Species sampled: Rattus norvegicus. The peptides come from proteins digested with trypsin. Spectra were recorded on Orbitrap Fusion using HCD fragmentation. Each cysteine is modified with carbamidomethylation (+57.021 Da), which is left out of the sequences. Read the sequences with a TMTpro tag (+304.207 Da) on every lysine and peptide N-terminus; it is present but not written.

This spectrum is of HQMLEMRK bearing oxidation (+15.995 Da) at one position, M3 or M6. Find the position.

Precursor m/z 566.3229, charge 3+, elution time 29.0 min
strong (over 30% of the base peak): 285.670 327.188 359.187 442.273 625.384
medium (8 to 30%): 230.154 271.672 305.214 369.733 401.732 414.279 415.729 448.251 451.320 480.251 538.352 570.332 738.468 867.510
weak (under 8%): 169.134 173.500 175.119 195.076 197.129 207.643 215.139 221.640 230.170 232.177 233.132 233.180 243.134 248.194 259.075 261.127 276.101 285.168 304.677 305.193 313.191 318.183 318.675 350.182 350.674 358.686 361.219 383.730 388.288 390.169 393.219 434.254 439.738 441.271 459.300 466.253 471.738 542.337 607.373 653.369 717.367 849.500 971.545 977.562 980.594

The site of modification is M3; the peptide is HQM[Oxidation]LEMRK. Compatible with b3²⁺ at 359.187, b4²⁺ at 415.729 and y3 at 738.468: M3. Not compatible: M6.

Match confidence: 95%
Peaks accounted for:
215.139  internal LE-CO
221.640  b1²⁺
233.132  internal M[Oxidation]L-CO
243.134  internal LE
261.127  internal M[Oxidation]L
276.101  internal QM[Oxidation]
285.670  b2²⁺
305.214  tag ion
350.182  b3-H2O²⁺
350.674  b3-NH3²⁺
359.187  b3²⁺
361.219  y3-NH3²⁺
369.733  y3²⁺
390.169  internal M[Oxidation]LE
414.279  a1
415.729  b4²⁺
434.254  y4²⁺
442.273  b1
451.320  y1
471.738  b5-NH3²⁺
480.251  b5²⁺
542.337  a2
570.332  b2
653.369  b3-CH4SO
717.367  b3
738.468  y3
849.500  y4-H2O
867.510  y4
980.594  y5